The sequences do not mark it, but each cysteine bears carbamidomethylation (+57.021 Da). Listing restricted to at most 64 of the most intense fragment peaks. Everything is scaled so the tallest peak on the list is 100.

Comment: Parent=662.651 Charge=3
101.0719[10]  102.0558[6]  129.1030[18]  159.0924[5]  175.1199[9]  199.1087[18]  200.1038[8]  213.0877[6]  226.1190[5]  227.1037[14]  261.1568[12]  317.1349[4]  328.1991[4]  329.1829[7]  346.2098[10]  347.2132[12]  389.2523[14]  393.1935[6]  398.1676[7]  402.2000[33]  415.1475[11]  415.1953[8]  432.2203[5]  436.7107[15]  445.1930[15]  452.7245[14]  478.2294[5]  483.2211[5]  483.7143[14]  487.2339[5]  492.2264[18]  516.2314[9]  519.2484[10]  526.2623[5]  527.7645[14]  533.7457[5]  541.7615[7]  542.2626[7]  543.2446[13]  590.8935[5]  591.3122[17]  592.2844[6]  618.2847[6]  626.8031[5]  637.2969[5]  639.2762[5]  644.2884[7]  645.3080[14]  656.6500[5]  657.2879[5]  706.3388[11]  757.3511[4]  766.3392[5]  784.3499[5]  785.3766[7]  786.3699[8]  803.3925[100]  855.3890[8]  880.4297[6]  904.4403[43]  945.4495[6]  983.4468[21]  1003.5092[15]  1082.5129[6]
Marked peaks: Imm-Q 101.07; Imm-E 102.06; y1-H2O 129.10; a2 199.11; int. AQ 200.10; int. PD 213.09; b2 227.10; y2 261.16; int. QVT 329.18; y3 389.25; y7-H2O 2+ 393.19; b4 398.17; y7 2+ 402.20; int. PDSD 415.15; y8 2+ 452.72; b9-H2O 2+ 483.22; b9-NH3 2+ 483.71; b9 2+ 492.23; b5 526.26; b10 2+ 541.76; b10 2+ iso1 542.26; int. PDSDK 543.24; y5 591.31; b11 2+ 592.28; b6-H2O 637.30; precursor-H2O 3+ 656.65; int. PDSDKN 657.29; y6 706.34; b7-H2O 766.34; b7 784.35; y7-H2O 785.38; y7-NH3 786.37; y7 803.39; b8 855.39; y16 2+ 880.43; y8 904.44; b9 983.45; y9 1003.51; b10 1082.51
Assignment: PEGNKEEAQVTPDSDKNK
Estimated confidence: 99%
Lower-ranked matches: none in contention
Modifications: none
Matched intensity: 73%
From protein: Filamin-B (FLNB, O75369)
Location: 296-313
Taxon: Homo sapiens
Precursor neutral mass: 1984.931 Da
Order not shown by the fragments: P1-E2, G3-N4, S14-D15, N17-K18

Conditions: Taxon: Homo sapiens. The sample: material: kidney tissue; method: LC-MS/MS, Q Exactive HF. Fragmentation mode: HCD.